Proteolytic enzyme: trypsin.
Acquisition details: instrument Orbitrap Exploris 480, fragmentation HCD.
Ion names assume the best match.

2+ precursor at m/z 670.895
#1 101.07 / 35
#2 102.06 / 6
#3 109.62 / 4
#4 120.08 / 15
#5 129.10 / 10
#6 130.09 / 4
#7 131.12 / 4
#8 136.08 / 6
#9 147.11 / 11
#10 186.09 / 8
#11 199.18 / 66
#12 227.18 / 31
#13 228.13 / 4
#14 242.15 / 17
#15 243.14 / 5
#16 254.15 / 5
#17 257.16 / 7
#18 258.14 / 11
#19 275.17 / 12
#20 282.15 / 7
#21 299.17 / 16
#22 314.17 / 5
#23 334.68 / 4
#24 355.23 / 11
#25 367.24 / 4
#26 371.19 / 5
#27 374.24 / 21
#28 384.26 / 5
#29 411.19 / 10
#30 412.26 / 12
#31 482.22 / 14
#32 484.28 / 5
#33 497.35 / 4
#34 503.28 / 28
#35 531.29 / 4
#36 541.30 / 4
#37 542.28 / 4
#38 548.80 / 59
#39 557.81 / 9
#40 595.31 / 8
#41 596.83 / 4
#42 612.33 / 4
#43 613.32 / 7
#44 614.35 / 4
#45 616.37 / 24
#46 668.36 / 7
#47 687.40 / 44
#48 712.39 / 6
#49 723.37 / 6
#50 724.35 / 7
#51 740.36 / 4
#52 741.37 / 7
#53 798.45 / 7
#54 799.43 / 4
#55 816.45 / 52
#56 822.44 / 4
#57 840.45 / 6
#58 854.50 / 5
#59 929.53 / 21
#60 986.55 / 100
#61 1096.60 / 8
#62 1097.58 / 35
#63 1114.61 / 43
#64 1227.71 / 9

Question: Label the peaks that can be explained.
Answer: imm(Q) = 101.07 | imm(E) = 102.06 | y1-18 = 129.10 | y1-17 = 130.09 | y1 = 147.11 | internal QG = 186.09 | a2 = 199.18 | b2 = 227.18 | internal VQ = 228.13 | internal LQ = 242.15 | internal LE = 243.14 | y2-18 = 257.16 | y2-17 = 258.14 | y2 = 275.17 | internal LQG = 299.17 | internal LEA = 314.17 | b3 = 355.23 | internal GLEA = 371.19 | y3 = 374.24 | a4 = 384.26 | b4 = 412.26 | y4 = 503.28 | y10-18^2 = 548.80 | y10^2 = 557.81 | y11^2 = 614.35 | y5 = 616.37 | y6 = 687.40 | y7 = 816.45 | y8 = 929.53 | y9 = 986.55 | y10-18 = 1096.60 | y10-17 = 1097.58 | y10 = 1114.61

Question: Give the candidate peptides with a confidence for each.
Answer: ILQGLEALEVQK
ID confidence: 99%
Not ruled out: -

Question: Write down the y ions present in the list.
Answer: y1, y2, y3, y4, y5, y6, y7, y8, y9, y10 and y11.

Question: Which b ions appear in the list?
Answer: b2, b3 and b4.